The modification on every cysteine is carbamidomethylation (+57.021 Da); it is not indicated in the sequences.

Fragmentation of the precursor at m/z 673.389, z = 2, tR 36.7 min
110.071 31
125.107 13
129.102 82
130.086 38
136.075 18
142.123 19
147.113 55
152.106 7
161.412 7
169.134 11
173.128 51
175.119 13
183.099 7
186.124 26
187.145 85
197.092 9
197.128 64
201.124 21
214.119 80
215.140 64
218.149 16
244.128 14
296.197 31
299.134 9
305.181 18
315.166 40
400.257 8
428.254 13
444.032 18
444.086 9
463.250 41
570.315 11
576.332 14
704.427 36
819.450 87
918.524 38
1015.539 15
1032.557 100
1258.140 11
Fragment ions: 147.11 y1 +K | 218.15 y2 +A | 305.18 y3 +S | 463.25 y5 +SA | 576.33 y6 +I | 704.43 y7 +K | 819.45 y8 +D | 918.52 y9 +V | 1032.56 y10 +N | 215.14 b2 +LT | 428.25 b4 +VN | 129.10 y1-H2O | 130.09 y1-NH3 | 201.12 y2-NH3 | 1015.54 y10-NH3 | 197.13 b2-H2O | 296.20 b3-H2O | 187.15 a2 | 186.12 int VN-CO | 214.12 int VN | 244.13 int DK | 315.17 int TVN
Sequence: LTVNVDKISASAK (near certain, 99%)
PTMs: none; Monoisotopic mass: 1344.7613 Da; Share of listed intensity explained: 80%; Bond coverage: 10 of 12; Measured neutral mass: 1344.763 Da; Order not shown by the fragments: L1-T2, S9-A10

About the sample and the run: Sample details: material: cell pellet. Proteins were subjected to digestion with trypsin. Data acquired on Q Exactive.